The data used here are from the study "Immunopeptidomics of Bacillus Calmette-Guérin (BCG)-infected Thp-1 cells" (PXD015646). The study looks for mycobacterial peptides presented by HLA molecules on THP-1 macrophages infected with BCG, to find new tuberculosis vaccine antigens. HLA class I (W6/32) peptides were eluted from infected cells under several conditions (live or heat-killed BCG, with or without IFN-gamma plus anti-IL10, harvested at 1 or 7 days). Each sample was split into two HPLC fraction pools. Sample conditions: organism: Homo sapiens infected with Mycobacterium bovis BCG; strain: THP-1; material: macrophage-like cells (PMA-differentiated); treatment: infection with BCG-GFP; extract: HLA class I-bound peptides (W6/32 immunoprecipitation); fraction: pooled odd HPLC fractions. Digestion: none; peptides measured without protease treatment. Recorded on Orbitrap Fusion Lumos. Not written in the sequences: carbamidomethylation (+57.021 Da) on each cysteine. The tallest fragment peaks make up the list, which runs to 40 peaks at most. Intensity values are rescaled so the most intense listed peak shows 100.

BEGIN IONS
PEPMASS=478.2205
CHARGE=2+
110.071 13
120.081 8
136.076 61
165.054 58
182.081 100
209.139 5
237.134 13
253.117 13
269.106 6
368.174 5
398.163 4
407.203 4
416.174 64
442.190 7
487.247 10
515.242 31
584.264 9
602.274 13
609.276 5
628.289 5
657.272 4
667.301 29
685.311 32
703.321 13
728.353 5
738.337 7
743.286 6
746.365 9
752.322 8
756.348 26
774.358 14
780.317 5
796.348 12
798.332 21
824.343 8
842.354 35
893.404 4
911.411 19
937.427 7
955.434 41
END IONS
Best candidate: FMHVSTAY, probability 0.98
Modified residues: none
Formula: C44H62N10O12S
Calculated mass: 954.4269 Da
Error: -0.5 ppm
Share of listed intensity explained: 66%
Source protein: Fatty acyl-CoA reductase 1 (FAR1, Q8WVX9)
Protein positions: 148-155
Precursor neutral mass: 954.426 Da
Ion assignments: 110.071 imm. H; 120.081 imm. F; 136.076 imm. Y; 182.081 y1; 209.139 int(HV-CO); 237.134 int(HV); 253.117 y2; 269.106 int(MH); 368.174 int(MHV); 398.163 b3-H2O; 416.174 b3; 487.247 a4; 515.242 b4; 584.264 b5-H2O; 602.274 b5; 685.311 b6-H2O; 703.321 b6; 746.365 a7; 756.348 b7-H2O; 774.358 b7; 955.434 parent